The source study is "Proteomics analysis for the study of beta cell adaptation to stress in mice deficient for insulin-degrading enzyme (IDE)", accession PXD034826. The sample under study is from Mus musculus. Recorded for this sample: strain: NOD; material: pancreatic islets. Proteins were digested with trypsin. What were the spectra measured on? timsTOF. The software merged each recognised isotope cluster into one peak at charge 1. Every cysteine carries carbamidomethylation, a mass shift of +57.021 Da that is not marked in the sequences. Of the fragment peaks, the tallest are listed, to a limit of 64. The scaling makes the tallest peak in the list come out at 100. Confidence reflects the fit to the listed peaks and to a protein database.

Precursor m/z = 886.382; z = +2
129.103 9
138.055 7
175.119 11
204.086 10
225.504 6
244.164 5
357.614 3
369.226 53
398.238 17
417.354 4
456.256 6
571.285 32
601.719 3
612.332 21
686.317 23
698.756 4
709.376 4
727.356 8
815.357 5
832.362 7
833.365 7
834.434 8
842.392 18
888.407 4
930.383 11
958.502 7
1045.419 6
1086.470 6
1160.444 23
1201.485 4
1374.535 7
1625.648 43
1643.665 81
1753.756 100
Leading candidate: RVAEDDEDDDVDTKK plus a sodium ion in place of a proton (+21.982 Da), site not determined (fairly high)
Interpreted peaks: 129.103 -> y1-H2O, 456.256 -> b4, 571.285 -> b5, 612.332 -> y5, 686.317 -> b6, 698.756 -> b12 2+, 727.356 -> y6, 815.357 -> b7, 842.392 -> y7, 930.383 -> b8, 1045.419 -> b9, 1086.470 -> y9, 1160.444 -> b10, 1201.485 -> y10, 1625.648 -> b14